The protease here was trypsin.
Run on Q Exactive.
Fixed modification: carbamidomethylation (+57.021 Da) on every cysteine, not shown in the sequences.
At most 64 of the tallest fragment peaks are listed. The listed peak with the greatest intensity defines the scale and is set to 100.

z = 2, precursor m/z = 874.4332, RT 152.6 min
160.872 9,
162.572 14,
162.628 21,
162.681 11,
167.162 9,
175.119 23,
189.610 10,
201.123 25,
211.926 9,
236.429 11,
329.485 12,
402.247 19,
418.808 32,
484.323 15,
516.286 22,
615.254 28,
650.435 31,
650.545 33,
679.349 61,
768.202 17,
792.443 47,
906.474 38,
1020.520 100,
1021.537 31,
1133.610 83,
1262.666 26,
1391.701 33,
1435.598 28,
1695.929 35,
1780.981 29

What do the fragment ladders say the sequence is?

In neutral form, the 2+ precursor at m/z 874.4332 has a mass of 1746.852 Da.

With water plus a proton (19.018) as the starting point, the y ladder from the C-terminus reads:
y1 175.119: +156.101 = R
y3 402.247: +227.128 = a gap (could be A + R, or L/I + N, or Q + V, in either order)
y4 516.286: +114.039 = N
y5 679.349: +163.063 = Y
y6 792.443: +113.094 = L/I
y7 906.474: +114.031 = N
y8 1020.520: +114.046 = N
y9 1133.610: +113.090 = L/I
y10 1262.666: +129.056 = E
y11 1391.701: +129.035 = E
Taking the last y ion from MH+ leaves 356.16 = an unresolved gap

So far the sequence reads <gap 356.16>EELNNLYN<gap 227.128>R, with masses in place of the unread parts. L = Leu or Ile.

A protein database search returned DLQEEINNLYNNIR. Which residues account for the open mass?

DLQ accounts for the 356.16 gap (calc. 356.170).
NI accounts for the 227.128 gap (calc. 227.127).
Total: 1746.854 Da calculated, 1746.852 Da from the precursor.

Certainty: confident
Peak annotations: 175.119 is y1, 402.247 is y3, 516.286 is y4, 679.349 is y5, 792.443 is y6, 906.474 is y7, 1020.520 is y8, 1133.610 is y9, 1262.666 is y10, 1391.701 is y11, 615.254 is b5, 201.123 is a2